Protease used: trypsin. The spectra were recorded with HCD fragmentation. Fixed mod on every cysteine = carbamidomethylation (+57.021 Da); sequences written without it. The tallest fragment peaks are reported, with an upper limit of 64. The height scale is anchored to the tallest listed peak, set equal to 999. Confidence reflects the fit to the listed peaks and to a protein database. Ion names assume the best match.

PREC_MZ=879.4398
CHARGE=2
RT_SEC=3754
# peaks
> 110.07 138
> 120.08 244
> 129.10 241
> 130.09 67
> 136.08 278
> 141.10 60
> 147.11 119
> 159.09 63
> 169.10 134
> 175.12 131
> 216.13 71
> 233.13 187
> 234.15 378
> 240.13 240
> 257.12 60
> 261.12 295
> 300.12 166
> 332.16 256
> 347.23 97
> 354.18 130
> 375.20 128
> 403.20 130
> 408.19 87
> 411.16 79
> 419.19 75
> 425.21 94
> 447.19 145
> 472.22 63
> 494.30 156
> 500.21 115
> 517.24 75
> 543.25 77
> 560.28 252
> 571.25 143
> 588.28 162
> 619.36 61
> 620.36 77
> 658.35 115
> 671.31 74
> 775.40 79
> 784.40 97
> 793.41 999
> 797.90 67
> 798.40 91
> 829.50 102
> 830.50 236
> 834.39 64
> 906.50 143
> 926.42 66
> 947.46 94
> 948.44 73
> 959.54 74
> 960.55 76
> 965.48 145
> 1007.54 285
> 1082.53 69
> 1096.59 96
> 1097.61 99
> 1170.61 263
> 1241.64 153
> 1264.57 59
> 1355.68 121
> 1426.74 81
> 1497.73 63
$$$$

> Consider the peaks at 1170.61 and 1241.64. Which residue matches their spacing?
Difference 71.03, in line with alanine (A) (residue mass 71.04).

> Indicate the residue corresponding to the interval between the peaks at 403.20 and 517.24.
The gap comes to 114.04. The residue that fits is asparagine (N), residue mass 114.04.

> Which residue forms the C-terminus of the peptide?
It is lysine (K).

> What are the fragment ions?
y1 +K = 147.11 | y2 +S = 234.15 | y3 +I = 347.23 | y4 +F = 494.30 | y7 +PSD = 793.41 | y8 +I = 906.50 | y9 +T = 1007.54 | y10 +Y = 1170.61 | y11 +A = 1241.64 | y12 +N = 1355.68 | y15²⁺ +PAA = 797.90 | b2 +YP = 261.12 | b3 +A = 332.16 | b4 +A = 403.20 | b5 +N = 517.24 | b6 +A = 588.28 | b9 +YTI = 965.48 | b12 +PSD = 1264.57 | y1-H2O = 129.10 | y1-NH3 = 130.09 | y2-H2O = 216.13 | y7-H2O = 775.40 | b5-NH3 = 500.21 | b6-NH3 = 571.25 | b8-H2O = 834.39 | b9-H2O = 947.46 | b9-NH3 = 948.44 | a2 = 233.13 | a4 = 375.20 | internal-PA-CO = 141.10 | internal-PA = 169.10 | internal-PAA = 240.13 | internal-AAN = 257.12 | internal-PSD = 300.12 | internal-PAAN = 354.18 | internal-PAANA = 425.21 | internal-PSDF = 447.19 | Imm-F = 120.08 | Imm-Y = 136.08 | y15²⁺ iso1 = 798.40

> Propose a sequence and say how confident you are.
* YPAANAYTIPSDFISK (0.99)

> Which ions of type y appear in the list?
y1, y2, y3, y4, y7, y8, y9, y10, y11, y12 and y15.

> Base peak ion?
The peak at m/z 793.41 belongs to y7, i.e. the last 7 residues (PSDFISK), charge 1+.

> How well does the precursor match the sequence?
The theoretical value, m/z 879.4409, yields a relative error of -1.2 ppm.